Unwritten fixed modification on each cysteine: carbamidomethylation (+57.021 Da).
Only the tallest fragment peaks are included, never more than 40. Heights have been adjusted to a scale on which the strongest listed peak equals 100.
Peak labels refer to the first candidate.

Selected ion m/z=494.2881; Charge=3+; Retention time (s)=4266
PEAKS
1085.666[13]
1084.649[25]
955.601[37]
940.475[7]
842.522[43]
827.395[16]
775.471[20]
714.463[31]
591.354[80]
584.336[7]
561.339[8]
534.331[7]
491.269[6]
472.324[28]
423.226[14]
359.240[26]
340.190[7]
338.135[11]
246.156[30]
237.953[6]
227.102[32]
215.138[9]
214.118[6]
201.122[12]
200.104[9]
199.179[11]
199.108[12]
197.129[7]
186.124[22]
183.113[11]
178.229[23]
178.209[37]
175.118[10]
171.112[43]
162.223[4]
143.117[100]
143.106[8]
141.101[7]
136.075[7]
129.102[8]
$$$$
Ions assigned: 143.117 a2, 591.354 y9++, 842.522 y6, 171.112 b2, 955.601 y7, 227.102 int(EP), 714.463 y5, 246.156 y2, 472.324 y4, 359.240 y3, 1084.649 y8, 199.108 int(EP-CO), 175.118 y1, 340.190 int(LEP)
Peptide call: GLEPEIQK[GG]LIAR
Assignment confidence: 99%
Backbone bonds with an ion: 10 of 11
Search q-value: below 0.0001
Measured neutral mass: 1479.842 Da

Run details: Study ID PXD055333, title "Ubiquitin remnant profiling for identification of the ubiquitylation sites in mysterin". Sample origin: Homo sapiens. Conditions of this sample: strain: HEK293T; material: cells; genotype: mysterin wild type overexpression; extract: K-ε-GG ubiquitin remnant peptide enrichment. Digestion enzyme: trypsin. Precursors were fragmented using HCD; instrument: Orbitrap Fusion Lumos.